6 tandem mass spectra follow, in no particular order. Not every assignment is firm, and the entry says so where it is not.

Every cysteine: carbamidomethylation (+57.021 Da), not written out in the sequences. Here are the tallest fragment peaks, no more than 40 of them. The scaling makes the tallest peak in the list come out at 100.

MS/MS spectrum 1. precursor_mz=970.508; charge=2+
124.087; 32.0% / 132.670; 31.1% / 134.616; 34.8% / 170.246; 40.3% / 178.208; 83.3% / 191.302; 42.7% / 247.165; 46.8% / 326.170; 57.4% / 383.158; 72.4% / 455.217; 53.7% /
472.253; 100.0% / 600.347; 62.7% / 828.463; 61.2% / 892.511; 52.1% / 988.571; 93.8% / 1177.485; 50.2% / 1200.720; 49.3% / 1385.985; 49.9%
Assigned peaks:
* 326.170 = int. DPL
* 383.158 = b4
* 455.217 = y4-NH3
* 472.253 = y4
* 600.347 = y5
* 988.571 = y8
* 1200.720 = y10
Leading candidate: (+42.01)-AGDPLDELVQFLKPEAR (confidence 90%)
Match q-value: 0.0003

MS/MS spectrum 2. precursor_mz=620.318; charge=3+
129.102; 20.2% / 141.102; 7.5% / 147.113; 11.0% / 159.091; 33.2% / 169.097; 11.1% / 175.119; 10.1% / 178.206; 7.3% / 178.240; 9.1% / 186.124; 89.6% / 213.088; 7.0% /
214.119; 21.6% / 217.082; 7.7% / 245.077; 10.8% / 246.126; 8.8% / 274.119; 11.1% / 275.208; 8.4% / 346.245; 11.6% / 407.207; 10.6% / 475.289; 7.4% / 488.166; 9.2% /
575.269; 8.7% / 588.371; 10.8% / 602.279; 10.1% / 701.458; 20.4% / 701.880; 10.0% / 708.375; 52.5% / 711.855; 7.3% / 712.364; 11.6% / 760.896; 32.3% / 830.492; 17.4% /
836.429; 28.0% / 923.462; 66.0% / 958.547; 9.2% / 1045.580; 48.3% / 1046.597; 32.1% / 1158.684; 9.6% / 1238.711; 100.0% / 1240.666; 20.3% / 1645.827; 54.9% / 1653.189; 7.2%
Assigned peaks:
* 129.102 = y1-H2O
* 147.113 = y1
* 186.124 = a2
* 214.119 = b2
* 275.208 = y2
* 346.245 = y3
* 475.289 = y4
* 488.166 = int. DEEN
* 588.371 = y5
* 701.458 = y6
* 830.492 = y7
* 958.547 = y8
* 1045.580 = y9
* 1158.684 = y10
* 1645.827 = y14
Leading candidate: NVDEENLSQELLEAKK (confidence 99%)
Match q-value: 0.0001

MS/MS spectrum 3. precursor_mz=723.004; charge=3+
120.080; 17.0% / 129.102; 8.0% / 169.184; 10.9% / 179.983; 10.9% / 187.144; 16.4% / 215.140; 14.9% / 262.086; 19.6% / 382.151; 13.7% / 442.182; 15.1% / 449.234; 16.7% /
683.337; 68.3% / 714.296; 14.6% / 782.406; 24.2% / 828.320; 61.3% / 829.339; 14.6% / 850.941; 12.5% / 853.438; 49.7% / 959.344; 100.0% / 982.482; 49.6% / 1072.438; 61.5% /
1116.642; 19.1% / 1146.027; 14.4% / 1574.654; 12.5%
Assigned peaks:
* 120.080 = imm(F)
* 129.102 = y1-H2O
* 449.234 = y5
* 683.337 = y7
* 782.406 = y8
* 828.320 = b7
* 853.438 = y9
* 959.344 = b8
* 982.482 = y10
* 1072.438 = b9
Leading candidate: MMQHDANMLIEAVSFSSAGK (confidence 90%)
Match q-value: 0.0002

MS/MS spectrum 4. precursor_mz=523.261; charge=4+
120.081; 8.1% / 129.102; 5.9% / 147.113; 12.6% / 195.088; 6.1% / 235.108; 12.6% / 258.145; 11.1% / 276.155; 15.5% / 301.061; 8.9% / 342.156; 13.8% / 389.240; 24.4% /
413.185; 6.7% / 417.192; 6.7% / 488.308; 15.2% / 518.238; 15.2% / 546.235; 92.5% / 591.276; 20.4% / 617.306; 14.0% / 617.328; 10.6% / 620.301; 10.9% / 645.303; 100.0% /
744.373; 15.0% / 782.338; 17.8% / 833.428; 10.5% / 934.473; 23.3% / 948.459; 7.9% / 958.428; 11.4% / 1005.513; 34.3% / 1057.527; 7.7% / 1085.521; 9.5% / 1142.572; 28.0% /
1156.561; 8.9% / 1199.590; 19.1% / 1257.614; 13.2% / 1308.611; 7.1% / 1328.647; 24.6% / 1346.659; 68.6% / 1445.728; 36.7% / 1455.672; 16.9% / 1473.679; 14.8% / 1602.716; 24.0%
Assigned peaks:
* 120.081 = imm(F)
* 129.102 = y1-H2O
* 147.113 = y1
* 195.088 = int. GH
* 258.145 = y2-H2O
* 276.155 = y2
* 342.156 = int. FGH
* 389.240 = y3
* 417.192 = b3
* 488.308 = y4
* 518.238 = a4
* 546.235 = b4
* 617.306 = a5
* 620.301 = b11-H2O^2+
* 645.303 = b5
* 744.373 = b6
* 833.428 = y7
* 934.473 = y8
* 948.459 = b8
* 1005.513 = y9
* 1057.527 = a9
* 1085.521 = b9
* 1142.572 = y10
* 1156.561 = b10
* 1199.590 = y11
* 1257.614 = b11
* 1328.647 = y12-H2O
* 1346.659 = y12
* 1445.728 = y13
* 1455.672 = b13-H2O
* 1473.679 = b13
* 1602.716 = b14
Leading candidate: MREEVVFGHATSEEVLEK (confidence 99%)
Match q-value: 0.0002

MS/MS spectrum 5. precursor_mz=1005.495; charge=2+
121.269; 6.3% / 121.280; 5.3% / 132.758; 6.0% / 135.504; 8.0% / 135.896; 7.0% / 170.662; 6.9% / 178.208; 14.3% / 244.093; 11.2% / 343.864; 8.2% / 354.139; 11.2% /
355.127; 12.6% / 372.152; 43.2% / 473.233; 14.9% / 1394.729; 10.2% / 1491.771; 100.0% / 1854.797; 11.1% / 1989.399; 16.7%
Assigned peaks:
* 244.093 = b2
* 354.139 = b3-H2O
* 355.127 = b3-NH3
* 372.152 = b3
* 1394.729 = y13
* 1491.771 = y14
Leading candidate: QDQFPFLDVNSSAVVSEK (confidence 60%)

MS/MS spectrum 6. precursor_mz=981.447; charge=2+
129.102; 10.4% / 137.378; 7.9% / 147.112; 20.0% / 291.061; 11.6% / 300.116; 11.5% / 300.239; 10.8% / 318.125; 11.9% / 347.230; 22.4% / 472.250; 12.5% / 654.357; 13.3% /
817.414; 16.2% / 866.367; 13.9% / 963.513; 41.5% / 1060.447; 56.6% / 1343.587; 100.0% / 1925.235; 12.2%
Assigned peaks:
* 129.102 = y1-H2O
* 147.112 = y1
* 300.116 = b3-H2O
* 318.125 = b3
* 1060.447 = y9
* 1343.587 = b13
Leading candidate: TSETSIPSVPDNDEDLDK (confidence 60%)

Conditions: Species listed for the study: Spodoptera frugiperda and Trichoplusia ni. Cleavage enzyme: trypsin. The software merged each recognised isotope cluster into one peak at charge 1.